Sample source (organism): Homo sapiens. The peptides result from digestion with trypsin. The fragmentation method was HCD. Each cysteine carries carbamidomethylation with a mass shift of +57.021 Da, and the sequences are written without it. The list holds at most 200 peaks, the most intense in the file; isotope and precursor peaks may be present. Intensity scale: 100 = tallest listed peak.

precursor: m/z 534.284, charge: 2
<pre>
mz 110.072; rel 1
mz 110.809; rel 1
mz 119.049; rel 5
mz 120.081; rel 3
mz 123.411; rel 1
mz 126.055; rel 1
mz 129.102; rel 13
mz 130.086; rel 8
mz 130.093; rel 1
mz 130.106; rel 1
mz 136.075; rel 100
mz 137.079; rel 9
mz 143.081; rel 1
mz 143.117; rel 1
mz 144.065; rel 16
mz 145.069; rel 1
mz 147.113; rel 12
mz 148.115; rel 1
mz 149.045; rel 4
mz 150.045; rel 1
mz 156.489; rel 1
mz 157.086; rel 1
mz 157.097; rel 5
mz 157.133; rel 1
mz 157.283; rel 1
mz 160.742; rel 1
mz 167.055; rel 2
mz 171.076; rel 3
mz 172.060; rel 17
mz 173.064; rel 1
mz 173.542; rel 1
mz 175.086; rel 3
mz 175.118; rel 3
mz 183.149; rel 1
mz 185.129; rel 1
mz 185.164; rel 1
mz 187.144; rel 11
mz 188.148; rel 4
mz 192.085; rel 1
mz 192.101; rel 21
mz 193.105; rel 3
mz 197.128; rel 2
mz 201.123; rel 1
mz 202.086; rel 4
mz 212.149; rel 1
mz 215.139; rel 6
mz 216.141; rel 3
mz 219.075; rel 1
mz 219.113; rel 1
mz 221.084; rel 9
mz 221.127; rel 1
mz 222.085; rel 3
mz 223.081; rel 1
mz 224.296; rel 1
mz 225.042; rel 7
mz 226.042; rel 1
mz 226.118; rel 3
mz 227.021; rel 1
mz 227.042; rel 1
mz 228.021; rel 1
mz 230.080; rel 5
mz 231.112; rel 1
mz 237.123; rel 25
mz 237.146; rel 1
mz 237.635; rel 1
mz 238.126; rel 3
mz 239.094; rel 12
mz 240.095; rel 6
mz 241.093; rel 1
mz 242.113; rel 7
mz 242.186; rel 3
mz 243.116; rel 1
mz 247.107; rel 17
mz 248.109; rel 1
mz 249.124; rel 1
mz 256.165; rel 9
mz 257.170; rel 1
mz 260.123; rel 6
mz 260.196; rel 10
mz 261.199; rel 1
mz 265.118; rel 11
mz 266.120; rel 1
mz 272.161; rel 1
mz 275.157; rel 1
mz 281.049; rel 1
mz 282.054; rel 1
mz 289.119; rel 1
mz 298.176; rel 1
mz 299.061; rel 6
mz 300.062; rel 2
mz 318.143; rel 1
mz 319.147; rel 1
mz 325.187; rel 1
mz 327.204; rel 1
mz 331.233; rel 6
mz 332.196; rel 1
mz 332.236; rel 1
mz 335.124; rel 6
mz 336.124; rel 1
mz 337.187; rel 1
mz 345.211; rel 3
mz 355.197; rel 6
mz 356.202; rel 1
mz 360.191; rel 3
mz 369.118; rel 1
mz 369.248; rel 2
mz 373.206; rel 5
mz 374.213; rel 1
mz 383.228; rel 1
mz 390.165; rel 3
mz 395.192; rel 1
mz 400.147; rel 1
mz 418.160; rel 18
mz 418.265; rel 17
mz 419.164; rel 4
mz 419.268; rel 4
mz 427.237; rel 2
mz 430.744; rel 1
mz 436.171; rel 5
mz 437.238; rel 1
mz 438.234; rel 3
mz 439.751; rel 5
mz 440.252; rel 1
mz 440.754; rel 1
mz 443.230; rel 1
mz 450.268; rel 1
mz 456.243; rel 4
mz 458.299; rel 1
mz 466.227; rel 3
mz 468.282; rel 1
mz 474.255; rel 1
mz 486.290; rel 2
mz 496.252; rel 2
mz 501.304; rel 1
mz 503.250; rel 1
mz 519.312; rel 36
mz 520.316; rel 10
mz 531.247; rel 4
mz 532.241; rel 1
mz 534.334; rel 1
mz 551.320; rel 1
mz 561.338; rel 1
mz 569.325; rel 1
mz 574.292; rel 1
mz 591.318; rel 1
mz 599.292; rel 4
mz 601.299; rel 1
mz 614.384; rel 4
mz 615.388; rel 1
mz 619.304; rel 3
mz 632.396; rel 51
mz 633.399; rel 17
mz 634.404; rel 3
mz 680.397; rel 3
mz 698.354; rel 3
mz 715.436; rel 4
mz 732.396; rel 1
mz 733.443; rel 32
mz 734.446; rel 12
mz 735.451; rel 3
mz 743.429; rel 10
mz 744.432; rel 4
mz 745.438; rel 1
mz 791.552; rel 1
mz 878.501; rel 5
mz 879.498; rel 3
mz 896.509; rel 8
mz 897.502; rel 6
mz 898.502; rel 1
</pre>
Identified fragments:
- 147.113: y(1)
- 260.196: y(2)
- 331.233: y(3)
- 418.265: y(4)
- 519.312: y(5)
- 632.396: y(6)
- 733.443: y(7)
- 896.509: y(8)
- 172.060: b(1)
- 335.124: b(2)
- 436.171: b(3)
- 129.102: y(1)-H2O
- 130.086: y(1)-NH3
- 242.186: y(2)-H2O
- 201.123: y(4)-NH3²⁺
- 501.304: y(5)-H2O
- 614.384: y(6)-H2O
- 715.436: y(7)-H2O
- 878.501: y(8)-H2O
- 439.751: y(8)-H2O²⁺
- 418.160: b(3)-H2O
- 531.247: b(4)-H2O
- 144.065: a(1)
- 157.133: internal-AL-CO
- 185.129: internal-AL
- 187.144: internal-TL-CO
- 197.128: internal-TL-H2O
- 215.139: internal-TL
- 237.123: internal-YT-CO
- 242.113: internal-TSA-H2O
- 247.107: internal-YT-H2O
- 260.123: internal-TSA
- 265.118: internal-YT
- 272.161: internal-SAL
- 373.206: internal-LTSA
- 136.075: imm. Y
- 130.106: y(1)-H2O 13C
- 137.079: imm. Y 13C
- 145.069: a(1) 13C
- 148.115: y(1) 13C
- 173.064: b(1) 13C
- 188.148: internal-TL-CO 13C
- 238.126: internal-YT-CO 13C
- 243.116: internal-TSA-H2O 13C
- 248.109: internal-YT-H2O 13C
- 261.199: y(2) 13C
- 266.120: internal-YT 13C
- 332.236: y(3) 13C
- 336.124: b(2) 13C
- 374.213: internal-LTSA 13C
- 419.164: b(3)-H2O 13C
- 419.268: y(4) 13C
- 440.252: y(8)-H2O²⁺ 13C
- 440.754: y(8)-H2O²⁺ 13C2
- 520.316: y(5) 13C
- 615.388: y(6)-H2O 13C
- 633.399: y(6) 13C
- 634.404: y(6) 13C2
- 734.446: y(7) 13C
- 735.451: y(7) 13C2
- 879.498: y(8)-H2O 13C
Candidate sequences:
  [Acetyl]-EYTLTSALK	high
Elemental formula: C48H78N10O17
Share of listed intensity explained: 70%
Backbone bonds with an ion: 8 of 8
Residues the ladder does not order: none